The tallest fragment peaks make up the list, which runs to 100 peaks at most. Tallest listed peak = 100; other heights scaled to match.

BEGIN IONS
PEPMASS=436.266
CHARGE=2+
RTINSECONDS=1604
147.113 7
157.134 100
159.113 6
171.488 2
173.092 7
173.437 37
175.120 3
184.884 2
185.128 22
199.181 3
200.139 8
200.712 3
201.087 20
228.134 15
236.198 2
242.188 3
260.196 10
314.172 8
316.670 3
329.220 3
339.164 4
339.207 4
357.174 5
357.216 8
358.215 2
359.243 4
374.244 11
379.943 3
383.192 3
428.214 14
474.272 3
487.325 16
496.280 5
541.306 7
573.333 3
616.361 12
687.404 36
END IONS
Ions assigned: 147.113 is y1+, 157.134 is a2+, 173.092 is AE-CO internal, 185.128 is b2+, 200.139 is LN-CO internal, 201.087 is AE internal, 228.134 is LN internal, 242.188 is y2-H2O+, 260.196 is y2+, 314.172 is IAE internal, 357.216 is y3-NH3+, 374.244 is y3+, 428.214 is AELN internal, 487.325 is y4+, 616.361 is y5+, 687.404 is y6+
Best hit: AIAELNLK
Est. probability: 0.99
PTMs: none
Formula: C39H70N10O12
Explained intensity: 73%
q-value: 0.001
Source protein: RNA-binding protein KhpB (jag, Q181S9)
Protein's organism: Clostridioides difficile
Measured neutral mass: 870.517 Da

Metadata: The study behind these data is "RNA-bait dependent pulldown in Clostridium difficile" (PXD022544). Sample species: Clostridioides difficile 630. The sample: strain: 630; material: cell lysate; extract: RNA-bait pull-down eluate (streptavidin beads). Proteins were proteolysed with trypsin. Precursors were fragmented using HCD; instrument: Orbitrap Fusion.